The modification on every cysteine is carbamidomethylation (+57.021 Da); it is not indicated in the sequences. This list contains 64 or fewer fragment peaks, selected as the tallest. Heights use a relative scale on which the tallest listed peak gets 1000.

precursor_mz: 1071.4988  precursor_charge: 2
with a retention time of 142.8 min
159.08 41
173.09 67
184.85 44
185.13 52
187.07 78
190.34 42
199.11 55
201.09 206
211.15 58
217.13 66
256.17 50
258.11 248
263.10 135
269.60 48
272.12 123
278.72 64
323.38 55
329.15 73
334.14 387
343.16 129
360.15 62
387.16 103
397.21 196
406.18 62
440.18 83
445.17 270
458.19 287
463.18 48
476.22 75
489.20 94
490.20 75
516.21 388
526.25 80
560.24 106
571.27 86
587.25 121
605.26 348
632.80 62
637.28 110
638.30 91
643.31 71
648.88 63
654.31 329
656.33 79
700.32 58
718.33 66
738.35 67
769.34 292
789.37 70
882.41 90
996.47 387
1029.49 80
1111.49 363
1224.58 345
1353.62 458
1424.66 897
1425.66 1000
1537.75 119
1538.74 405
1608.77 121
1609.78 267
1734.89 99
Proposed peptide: EAFDAAIAELDNLDQESYK
Certainty: 0.99
Modifications: none; Calculated monoisotopic mass: 2140.9801 Da; Mass error: +1.4 ppm; Cleavages seen: 14 of 18; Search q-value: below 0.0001; Source protein: YWHAB_Q_Z (MEDL_42393, A0A8S3TGS3); Protein positions: 202-220; Species: Mytilus edulis; Residues whose order the peaks leave open: E1-A2, F3-D4, S17-K19
Assignments:
159.08 → int(DA-CO)
173.09 → a2+
185.13 → int(AI)
187.07 → int(DA)
201.09 → b2+
256.17 → int(AAI)
258.11 → int(QE)
263.10 → int(FD)
334.14 → int(AFD)
343.16 → int(LDN)
397.21 → y3+
445.17 → b4-H2O+
458.19 → int(DNLD)
463.18 → b4+
516.21 → b5-H2O+
526.25 → y4+
587.25 → b6-H2O+
605.26 → b6+
637.28 → y5-NH3+
654.31 → y5+
700.32 → b7-H2O+
769.34 → y6+
789.37 → b8+
882.41 → y7+
996.47 → y8+
1111.49 → y9+
1224.58 → y10+
1353.62 → y11+
1424.66 → y12+
1425.66 → y12+ M+1
1537.75 → y13+
1608.77 → y14+

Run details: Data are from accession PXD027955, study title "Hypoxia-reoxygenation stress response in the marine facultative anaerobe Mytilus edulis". Sample origin: Mytilus edulis. Conditions of this sample: material: digestive gland mitochondria; extract: phosphoprotein enrichment; treatment: hypoxia-reoxygenation (10 min anoxia, 15 min reoxygenation). Enzyme: trypsin. Instrument = Q Exactive.